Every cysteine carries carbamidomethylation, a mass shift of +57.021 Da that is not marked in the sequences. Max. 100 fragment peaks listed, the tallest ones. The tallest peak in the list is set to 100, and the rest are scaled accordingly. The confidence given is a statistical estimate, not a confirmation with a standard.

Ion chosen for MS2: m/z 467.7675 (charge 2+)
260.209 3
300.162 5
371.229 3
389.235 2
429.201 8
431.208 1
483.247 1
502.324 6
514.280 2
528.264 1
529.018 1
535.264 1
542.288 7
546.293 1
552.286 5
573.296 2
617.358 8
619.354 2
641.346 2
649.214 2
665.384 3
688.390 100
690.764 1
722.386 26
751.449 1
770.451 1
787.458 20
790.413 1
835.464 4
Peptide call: FVADLELK
Confidence: 0.99
Close rivals: nothing close
Chemical formula: C44H71N9O13 | Calculated monoisotopic mass: 933.5171 Da | Precursor error: +3.5 ppm | Explained intensity: 66% | Observed mass: 933.520 Da
Labelled peaks: 371.229 y(3)-H2O | 429.201 int. ADLE | 502.324 y(4) | 546.293 b(5) | 617.358 y(5) | 688.390 y(6) | 787.458 y(7)

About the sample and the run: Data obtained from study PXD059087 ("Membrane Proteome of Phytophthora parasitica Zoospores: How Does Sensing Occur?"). The sample is from Phytophthora nicotianae. Conditions of this sample: material: zoospore flagella membrane fraction; time: zoospore stage; medium: V8 liquid medium, then 2% water agar for 7 days, zoospores released in water; extract: membrane-enriched (Mem-PER), SDS-PAGE gel band in-gel tryptic digest. The proteins had been digested by trypsin. Spectrometer: timsTOF Pro.